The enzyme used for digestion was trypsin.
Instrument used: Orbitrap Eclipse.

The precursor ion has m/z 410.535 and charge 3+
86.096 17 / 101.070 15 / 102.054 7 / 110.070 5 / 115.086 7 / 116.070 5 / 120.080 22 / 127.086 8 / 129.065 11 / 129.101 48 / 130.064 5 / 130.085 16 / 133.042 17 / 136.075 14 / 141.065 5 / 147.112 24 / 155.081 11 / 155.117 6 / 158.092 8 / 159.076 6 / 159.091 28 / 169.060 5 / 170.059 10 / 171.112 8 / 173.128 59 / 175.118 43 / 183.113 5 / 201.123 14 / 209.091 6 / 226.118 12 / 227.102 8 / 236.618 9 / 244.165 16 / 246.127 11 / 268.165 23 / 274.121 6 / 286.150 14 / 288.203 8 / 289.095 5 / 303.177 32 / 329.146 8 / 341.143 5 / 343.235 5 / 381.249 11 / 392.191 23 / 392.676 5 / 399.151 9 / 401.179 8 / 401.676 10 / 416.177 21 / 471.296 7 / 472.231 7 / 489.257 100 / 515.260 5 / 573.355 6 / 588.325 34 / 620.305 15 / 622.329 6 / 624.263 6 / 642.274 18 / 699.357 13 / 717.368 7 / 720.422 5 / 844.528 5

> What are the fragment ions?
175.118 (y1), 303.177 (y2), 489.257 (y3), 588.325 (y4), 717.368 (y5), 416.177 (b4), 642.274 (b6), 158.092 (y1-NH3), 286.150 (y2-NH3), 472.231 (y3-NH3), 236.618 (y3-NH3++), 699.357 (y5-H2O), 226.118 (b2-H2O), 227.102 (b2-NH3), 341.143 (b3-H2O), 399.151 (b4-NH3), 624.263 (b6-H2O), 127.086 (int(GP-CO)), 155.081 (int(GP)), 101.070 (Q immonium), 102.054 (E immonium), 159.091 (W immonium)

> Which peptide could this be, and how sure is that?
DKDGPEVWQR (firm, 98%)

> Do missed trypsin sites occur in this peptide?
1 skipped, after K2.

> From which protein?
PsbQ-like protein 3, chloroplastic (KIW84_054141, A0A9D5AHS7, Pisum sativum), residues 153 to 162.

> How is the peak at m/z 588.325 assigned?
The peak at m/z 588.325 belongs to y4, i.e. the last 4 residues (VWQR), charge 1+.